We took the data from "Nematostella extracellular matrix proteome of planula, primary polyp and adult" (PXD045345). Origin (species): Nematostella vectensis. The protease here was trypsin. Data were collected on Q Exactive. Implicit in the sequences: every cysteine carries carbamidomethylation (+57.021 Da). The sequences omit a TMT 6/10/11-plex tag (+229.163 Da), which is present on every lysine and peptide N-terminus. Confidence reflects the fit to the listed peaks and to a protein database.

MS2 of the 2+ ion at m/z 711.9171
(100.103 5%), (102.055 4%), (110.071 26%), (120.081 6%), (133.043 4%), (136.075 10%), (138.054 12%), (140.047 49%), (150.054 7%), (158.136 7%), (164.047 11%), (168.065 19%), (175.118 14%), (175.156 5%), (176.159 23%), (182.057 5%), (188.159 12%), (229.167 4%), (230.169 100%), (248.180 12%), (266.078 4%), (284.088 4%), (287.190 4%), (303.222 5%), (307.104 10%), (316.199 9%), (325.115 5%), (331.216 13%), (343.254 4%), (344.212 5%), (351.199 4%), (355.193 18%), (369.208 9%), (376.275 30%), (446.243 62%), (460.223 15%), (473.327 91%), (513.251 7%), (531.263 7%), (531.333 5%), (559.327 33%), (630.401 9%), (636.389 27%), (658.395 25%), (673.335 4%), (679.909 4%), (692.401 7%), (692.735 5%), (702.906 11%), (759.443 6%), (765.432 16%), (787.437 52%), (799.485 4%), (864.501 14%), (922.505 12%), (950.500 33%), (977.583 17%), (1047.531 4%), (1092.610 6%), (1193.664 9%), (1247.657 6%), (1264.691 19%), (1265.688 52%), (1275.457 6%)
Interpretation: TDLVEYPK, 99%
Mods: only the fixed ones
Cleavages seen: 7 of 7
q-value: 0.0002
Protein's organism: Nematostella vectensis
Residues whose order the peaks leave open: none
Fragment matches:
(100.103 5%) <?>, (102.055 4%) <immonium E>, (110.071 26%) <?>, (120.081 6%) <?>, (133.043 4%) <?>, (136.075 10%) <immonium Y>, (138.054 12%) <?>, (140.047 49%) <?>, (150.054 7%) <?>, (158.136 7%) <?>, (164.047 11%) <?>, (168.065 19%) <?>, (175.118 14%) <?>, (175.156 5%) <?>, (176.159 23%) <?>, (182.057 5%) <?>, (188.159 12%) <?>, (229.167 4%) <?>, (230.169 100%) <tag ion>, (248.180 12%) <?>, (266.078 4%) <?>, (284.088 4%) <?>, (287.190 4%) <?>, (303.222 5%) <a1>, (307.104 10%) <?>, (316.199 9%) <?>, (325.115 5%) <?>, (331.216 13%) <b1>, (343.254 4%) <?>, (344.212 5%) <?>, (351.199 4%) <?>, (355.193 18%) <?>, (369.208 9%) <?>, (376.275 30%) <y1>, (446.243 62%) <b2>, (460.223 15%) <?>, (473.327 91%) <y2>, (513.251 7%) <?>, (531.263 7%) <?>, (531.333 5%) <a3>, (559.327 33%) <b3>, (630.401 9%) <a4>, (636.389 27%) <y3>, (658.395 25%) <b4>, (673.335 4%) <?>, (679.909 4%) <?>, (692.401 7%) <?>, (692.735 5%) <?>, (702.906 11%) <p-H2O++>, (759.443 6%) <a5>, (765.432 16%) <y4>, (787.437 52%) <b5>, (799.485 4%) <?>, (864.501 14%) <y5>, (922.505 12%) <a6>, (950.500 33%) <b6>, (977.583 17%) <y6>, (1047.531 4%) <?>, (1092.610 6%) <y7>, (1193.664 9%) <?>, (1247.657 6%) <?>, (1264.691 19%) <?>, (1265.688 52%) <?>, (1275.457 6%) <?>